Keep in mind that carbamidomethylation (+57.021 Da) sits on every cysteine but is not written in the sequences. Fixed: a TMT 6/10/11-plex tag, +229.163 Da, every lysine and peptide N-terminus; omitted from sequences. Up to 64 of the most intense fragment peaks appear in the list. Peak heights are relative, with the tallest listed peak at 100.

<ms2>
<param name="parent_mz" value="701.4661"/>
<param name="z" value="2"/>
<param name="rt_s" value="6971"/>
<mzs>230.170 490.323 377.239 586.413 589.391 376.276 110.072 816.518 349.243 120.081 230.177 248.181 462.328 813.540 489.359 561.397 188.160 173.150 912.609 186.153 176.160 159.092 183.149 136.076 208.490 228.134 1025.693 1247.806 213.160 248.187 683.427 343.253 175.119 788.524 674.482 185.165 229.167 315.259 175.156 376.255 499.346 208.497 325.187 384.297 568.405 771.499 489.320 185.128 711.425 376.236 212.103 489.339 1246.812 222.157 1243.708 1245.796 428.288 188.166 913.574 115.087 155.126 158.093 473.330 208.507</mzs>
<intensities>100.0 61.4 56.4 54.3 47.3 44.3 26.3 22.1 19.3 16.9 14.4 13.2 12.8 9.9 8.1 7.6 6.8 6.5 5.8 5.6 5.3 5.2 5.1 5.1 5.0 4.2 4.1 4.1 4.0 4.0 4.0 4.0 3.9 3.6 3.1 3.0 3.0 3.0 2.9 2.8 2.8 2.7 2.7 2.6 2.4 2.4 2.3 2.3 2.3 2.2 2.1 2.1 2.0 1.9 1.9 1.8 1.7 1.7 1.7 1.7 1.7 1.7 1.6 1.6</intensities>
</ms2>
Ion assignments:
| m/z | ion |
|---|---|
| 120.081 | immonium F |
| 185.165 | internal-LV-CO |
| 212.103 | internal-NP |
| 213.160 | internal-LV |
| 228.134 | internal-LN |
| 230.170 | tag ion |
| 325.187 | internal-LNP |
| 349.243 | a1 |
| 376.276 | y1 |
| 377.239 | b1 |
| 462.328 | a2 |
| 489.359 | y2 |
| 490.323 | b2 |
| 561.397 | a3 |
| 568.405 | y3-H2O |
| 586.413 | y3 |
| 589.391 | b3 |
| 683.427 | y4-NH3 |
| 788.524 | a5 |
| 813.540 | y5 |
| 816.518 | b5 |
| 912.609 | y6 |
| 913.574 | b6 |
| 1025.693 | y7 |
Possible sequences:
1) FLVLNPIK, 99%
PTMs: only the fixed ones; Elemental formula: C63[13C]8H118N12[15N]2O14; Error: +1.1 ppm; Intensity explained: 75%; Cleavages seen: 6 of 7; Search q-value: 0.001; Source protein: MAP/microtubule affinity-regulating kinase 3 (MARK3, P27448); Position in protein: 287-294; Observed mass: 1400.918 Da

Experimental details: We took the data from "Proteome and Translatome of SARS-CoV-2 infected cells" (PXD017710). The biological source of the sample is Homo sapiens. Experimental condition: run type: fraction series; material: cells; fraction: 8. Peptides were produced with trypsin as the protease. Instrument: Q Exactive HF, HCD.